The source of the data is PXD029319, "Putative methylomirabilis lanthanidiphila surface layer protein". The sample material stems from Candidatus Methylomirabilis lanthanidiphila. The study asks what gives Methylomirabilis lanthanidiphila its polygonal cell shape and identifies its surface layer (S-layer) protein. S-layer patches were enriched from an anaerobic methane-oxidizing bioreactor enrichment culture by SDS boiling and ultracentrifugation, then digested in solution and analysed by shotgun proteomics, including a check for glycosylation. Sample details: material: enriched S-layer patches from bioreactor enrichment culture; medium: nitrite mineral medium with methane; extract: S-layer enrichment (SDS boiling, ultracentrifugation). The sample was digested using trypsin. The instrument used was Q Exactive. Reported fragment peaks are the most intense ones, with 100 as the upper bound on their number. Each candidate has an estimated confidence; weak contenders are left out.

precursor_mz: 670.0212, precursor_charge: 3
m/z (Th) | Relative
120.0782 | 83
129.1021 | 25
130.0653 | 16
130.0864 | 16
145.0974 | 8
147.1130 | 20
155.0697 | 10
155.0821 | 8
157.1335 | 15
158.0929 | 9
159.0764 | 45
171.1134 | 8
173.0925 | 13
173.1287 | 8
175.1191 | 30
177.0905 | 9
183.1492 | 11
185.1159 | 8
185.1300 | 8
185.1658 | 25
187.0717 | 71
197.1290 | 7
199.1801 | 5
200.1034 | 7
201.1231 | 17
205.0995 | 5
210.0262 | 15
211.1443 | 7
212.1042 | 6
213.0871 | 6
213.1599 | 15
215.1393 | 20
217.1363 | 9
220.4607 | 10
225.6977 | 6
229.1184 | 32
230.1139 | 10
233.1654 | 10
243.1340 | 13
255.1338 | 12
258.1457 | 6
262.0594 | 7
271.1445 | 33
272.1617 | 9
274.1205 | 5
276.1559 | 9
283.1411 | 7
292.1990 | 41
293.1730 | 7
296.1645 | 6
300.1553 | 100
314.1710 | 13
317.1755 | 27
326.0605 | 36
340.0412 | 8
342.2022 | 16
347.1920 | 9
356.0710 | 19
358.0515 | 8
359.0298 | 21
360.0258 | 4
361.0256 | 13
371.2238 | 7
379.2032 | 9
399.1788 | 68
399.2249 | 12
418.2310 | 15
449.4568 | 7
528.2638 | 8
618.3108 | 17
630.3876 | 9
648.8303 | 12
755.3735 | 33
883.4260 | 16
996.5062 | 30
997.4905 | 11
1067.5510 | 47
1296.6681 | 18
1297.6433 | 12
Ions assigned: 147.11 = y1 | 276.16 = y2 | 347.19 = y3 | 418.23 = y4 | 618.31 = y6 | 755.37 = y7 | 883.43 = y8 | 996.51 = y9 | 1067.55 = y10 | 1296.67 = y12 | 648.83 = y12++ | 187.07 = b2 | 300.16 = b3 | 399.22 = b4 | 528.26 = b5 | 129.10 = y1-H2O | 130.09 = y1-NH3 | 258.15 = y2-H2O | 159.08 = a2 | 272.16 = a3 | 314.17 = internal-ELA | 342.20 = internal-LVE
Best hit: DALVELATQALQHAEAAEK (confidence 0.99)
Theoretical neutral mass: 2007.0273 Da; Bond coverage: 14 of 18